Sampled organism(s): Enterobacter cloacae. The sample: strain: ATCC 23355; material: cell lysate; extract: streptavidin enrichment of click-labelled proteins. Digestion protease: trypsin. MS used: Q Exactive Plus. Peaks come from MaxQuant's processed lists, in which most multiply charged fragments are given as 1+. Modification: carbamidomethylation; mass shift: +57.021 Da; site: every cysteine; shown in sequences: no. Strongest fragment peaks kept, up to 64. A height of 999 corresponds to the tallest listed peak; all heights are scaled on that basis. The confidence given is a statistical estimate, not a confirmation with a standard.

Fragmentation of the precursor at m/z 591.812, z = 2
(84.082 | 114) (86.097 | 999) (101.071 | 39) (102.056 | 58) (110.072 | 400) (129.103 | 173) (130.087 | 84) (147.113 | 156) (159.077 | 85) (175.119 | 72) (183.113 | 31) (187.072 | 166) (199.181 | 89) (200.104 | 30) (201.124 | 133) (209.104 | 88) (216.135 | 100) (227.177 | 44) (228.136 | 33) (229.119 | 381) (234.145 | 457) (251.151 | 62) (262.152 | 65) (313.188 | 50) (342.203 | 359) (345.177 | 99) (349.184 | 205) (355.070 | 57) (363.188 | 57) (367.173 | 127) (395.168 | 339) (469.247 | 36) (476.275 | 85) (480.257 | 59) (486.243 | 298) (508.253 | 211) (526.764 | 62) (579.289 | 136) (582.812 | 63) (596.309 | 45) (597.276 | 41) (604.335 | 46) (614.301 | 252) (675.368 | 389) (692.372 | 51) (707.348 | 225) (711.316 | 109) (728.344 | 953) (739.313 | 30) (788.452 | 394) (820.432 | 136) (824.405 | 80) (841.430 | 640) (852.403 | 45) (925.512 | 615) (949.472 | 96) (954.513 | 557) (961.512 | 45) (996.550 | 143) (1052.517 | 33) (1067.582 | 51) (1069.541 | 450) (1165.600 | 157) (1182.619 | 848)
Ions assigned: y1+ +K = 147.11, y2+ +S = 234.15, y3+ +E = 363.19, y4+ +L = 476.28, y5+ +Q = 604.34, y6+ +A = 675.37, y7+ +L = 788.45, y8+ +H = 925.51, y9+ +A = 996.55, y10+ +A = 1067.58, b2+ +DA = 187.07, b4+ +AH = 395.17, b5+ +L = 508.25, b6+ +A = 579.29, b7+ +Q = 707.35, b8+ +L = 820.43, b9+ +E = 949.47, y1-H2O+ = 129.10, y1-NH3+ = 130.09, y2-H2O+ = 216.14, y3-H2O+ = 345.18, a2+ = 159.08, a4+ = 367.17, a5+ = 480.26, precursor+ = 1182.62, internal AQ = 200.10, internal AH = 209.10, internal HL = 251.15, internal LAQ = 313.19, imm. K-NH3 = 84.08, imm. L/I = 86.10, imm. Q = 101.07, imm. E = 102.06, imm. H = 110.07
ID: DAAHLAQLESK (99%)
Mods: none
Share of listed intensity explained: 57%
Neutral mass: 1181.609 Da
Residues whose order the peaks leave open: none